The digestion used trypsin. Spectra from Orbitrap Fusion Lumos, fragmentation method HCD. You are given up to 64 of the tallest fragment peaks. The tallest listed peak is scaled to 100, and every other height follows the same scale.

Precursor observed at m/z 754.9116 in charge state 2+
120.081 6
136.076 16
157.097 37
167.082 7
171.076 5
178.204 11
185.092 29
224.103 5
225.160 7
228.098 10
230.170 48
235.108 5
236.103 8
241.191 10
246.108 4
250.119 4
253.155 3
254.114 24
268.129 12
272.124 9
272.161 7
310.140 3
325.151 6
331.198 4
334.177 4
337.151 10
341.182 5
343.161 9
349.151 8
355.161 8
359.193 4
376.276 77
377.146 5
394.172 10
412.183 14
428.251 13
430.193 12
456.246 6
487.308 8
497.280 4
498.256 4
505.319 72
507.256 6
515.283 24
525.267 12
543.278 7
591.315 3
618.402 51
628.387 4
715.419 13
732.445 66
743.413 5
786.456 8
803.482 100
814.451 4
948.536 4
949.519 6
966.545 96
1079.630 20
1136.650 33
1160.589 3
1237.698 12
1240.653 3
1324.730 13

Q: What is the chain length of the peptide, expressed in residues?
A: The peptide has 12 residues.

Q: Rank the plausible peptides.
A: SPSTGLYANLEK[+229.1629]
Conf.: confident
Close rivals: none

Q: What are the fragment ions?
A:
* 376.276 = y1
* 505.319 = y2
* 618.402 = y3
* 732.445 = y4
* 803.482 = y5
* 966.545 = y6
* 1079.630 = y7
* 1136.650 = y8
* 1237.698 = y9
* 1324.730 = y10
* 185.092 = b2
* 272.124 = b3
* 430.193 = b5
* 543.278 = b6
* 487.308 = y2-H2O
* 715.419 = y4-NH3
* 786.456 = y5-NH3
* 948.536 = y6-H2O
* 949.519 = y6-NH3
* 167.082 = b2-H2O
* 254.114 = b3-H2O
* 355.161 = b4-H2O
* 412.183 = b5-H2O
* 525.267 = b6-H2O
* 157.097 = a2
* 515.283 = a6
* 228.098 = internal STG-H2O
* 235.108 = internal YA
* 246.108 = internal STG
* 272.161 = internal TGL
* 334.177 = internal GLY
* 343.161 = internal PSTG
* 349.151 = internal YAN
* 359.193 = internal STGL
* 456.246 = internal PSTGL
* 136.076 = imm(Y)
* 230.170 = intact tag

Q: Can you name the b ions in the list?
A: b2, b3, b5 and b6.

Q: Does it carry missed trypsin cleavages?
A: None present.

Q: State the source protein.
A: NAD-dependent protein deacetylase sirtuin-2 (Sirt2, Q8VDQ8), residues 98 to 109.